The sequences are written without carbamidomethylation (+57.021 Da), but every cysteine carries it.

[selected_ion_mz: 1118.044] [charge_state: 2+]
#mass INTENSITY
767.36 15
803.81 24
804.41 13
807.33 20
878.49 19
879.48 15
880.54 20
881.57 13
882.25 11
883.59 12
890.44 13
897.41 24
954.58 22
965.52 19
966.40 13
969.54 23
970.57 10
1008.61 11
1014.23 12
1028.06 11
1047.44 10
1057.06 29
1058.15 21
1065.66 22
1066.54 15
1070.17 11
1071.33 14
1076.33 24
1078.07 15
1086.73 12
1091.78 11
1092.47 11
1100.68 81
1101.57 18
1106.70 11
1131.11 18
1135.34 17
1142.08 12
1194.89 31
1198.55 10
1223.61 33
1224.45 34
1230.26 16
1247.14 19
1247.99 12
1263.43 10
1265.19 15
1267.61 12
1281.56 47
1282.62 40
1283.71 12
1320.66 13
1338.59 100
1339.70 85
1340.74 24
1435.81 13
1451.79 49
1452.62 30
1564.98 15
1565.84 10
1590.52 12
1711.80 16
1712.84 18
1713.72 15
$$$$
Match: YFNVM[Oxidation]ILGPSQSPYDGGVFK [90%]
Modified residues: oxidation on M5; Intensity explained: 41%; Cleavages seen: 7 of 19; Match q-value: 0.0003; Species: Ceratopteris richardii; Stretches of unproven order: Y1-V4, P9-Q11, P13-K20
Peak assignments: 1338.59 -> y13; 1339.70 -> y13 isotope; 1451.79 -> y14; 1281.56 -> y12; 1282.62 -> y12 isotope; 1452.62 -> y14 isotope; 897.41 -> b7; 969.54 -> y9; 954.58 -> b8; 880.54 -> b7-NH3; 1712.84 -> y16 isotope; 1711.80 -> y16; 767.36 -> b6-NH3 or y7-H2O; 1564.98 -> y15; 881.57 -> b7-NH3 isotope; 1320.66 -> y13-H2O; 882.25 -> y8; 1565.84 -> y15 isotope; 970.57 -> y9 isotope

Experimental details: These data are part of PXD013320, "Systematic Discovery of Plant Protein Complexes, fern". This one is from Ceratopteris richardii. Conditions of this sample: run type: fraction series; material: frond extract; extract: native extract, size exclusion chromatography. Digest: trypsin. MS used: Orbitrap Fusion. Fragment masses are of low resolution, good to about 0.5 m/z.